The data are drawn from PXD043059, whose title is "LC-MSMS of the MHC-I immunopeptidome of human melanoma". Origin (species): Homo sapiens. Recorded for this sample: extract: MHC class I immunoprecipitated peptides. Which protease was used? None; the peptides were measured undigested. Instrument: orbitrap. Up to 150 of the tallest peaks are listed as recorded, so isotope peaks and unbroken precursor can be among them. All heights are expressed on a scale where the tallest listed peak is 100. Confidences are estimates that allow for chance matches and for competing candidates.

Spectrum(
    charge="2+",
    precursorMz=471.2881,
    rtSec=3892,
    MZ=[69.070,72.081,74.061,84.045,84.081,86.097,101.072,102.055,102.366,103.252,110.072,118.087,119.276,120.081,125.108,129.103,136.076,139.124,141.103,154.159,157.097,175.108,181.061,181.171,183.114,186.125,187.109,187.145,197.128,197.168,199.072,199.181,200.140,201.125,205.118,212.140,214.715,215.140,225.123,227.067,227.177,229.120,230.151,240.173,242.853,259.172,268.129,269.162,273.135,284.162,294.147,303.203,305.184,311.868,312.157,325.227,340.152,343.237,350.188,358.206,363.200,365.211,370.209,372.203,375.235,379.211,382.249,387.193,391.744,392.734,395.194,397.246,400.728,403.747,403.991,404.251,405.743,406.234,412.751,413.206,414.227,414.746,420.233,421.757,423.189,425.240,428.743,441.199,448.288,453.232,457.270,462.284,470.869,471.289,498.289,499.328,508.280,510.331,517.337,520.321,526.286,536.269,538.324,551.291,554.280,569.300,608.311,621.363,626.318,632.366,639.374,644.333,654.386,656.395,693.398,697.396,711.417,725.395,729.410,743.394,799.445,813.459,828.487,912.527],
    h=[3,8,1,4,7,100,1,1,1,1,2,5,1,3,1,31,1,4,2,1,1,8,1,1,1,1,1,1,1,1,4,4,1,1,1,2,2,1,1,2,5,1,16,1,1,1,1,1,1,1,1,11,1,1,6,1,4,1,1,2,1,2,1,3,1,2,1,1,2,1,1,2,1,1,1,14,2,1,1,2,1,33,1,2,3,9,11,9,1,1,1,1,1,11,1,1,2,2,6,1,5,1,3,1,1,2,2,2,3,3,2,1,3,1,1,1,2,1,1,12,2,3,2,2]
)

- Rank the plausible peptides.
  PVDLLTGKV [95%]

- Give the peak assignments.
  118.087 (y1 +V), 303.203 (y3 +GK), 404.251 (y4 +T), 517.337 (y5 +L), 259.172 (y5++), 197.128 (b2 +PV), 312.157 (b3 +D), 425.240 (b4 +L), 538.324 (b5 +L), 639.374 (b6 +T), 412.751 (b8++ +GK), 499.328 (y5-H2O), 294.147 (b3-H2O), 621.363 (b6-H2O), 403.747 (b8-H2O++), 284.162 (a3), 397.246 (a4), 510.331 (a5), 462.284 (prec-H2O++), 471.289 (prec++), 186.125 (internal GK), 187.145 (internal LT-CO), 199.181 (internal LL-CO), 201.125 (internal DL-CO), 215.140 (internal LT), 227.177 (internal LL), 229.120 (internal DL), 72.081 (Imm-V), 74.061 (Imm-T), 84.081 (Imm-K-NH3), 86.097 (Imm-L/I)

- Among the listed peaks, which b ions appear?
  b2, b3, b4, b5, b6 and b8.

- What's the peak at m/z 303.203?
  The signal at m/z 303.203 corresponds to y3, namely the last 3 residues (GKV), charge 1+.

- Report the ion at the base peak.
  The peak at m/z 86.097 is assigned to Imm-L/I, which represents the immonium ion of leucine or isoleucine.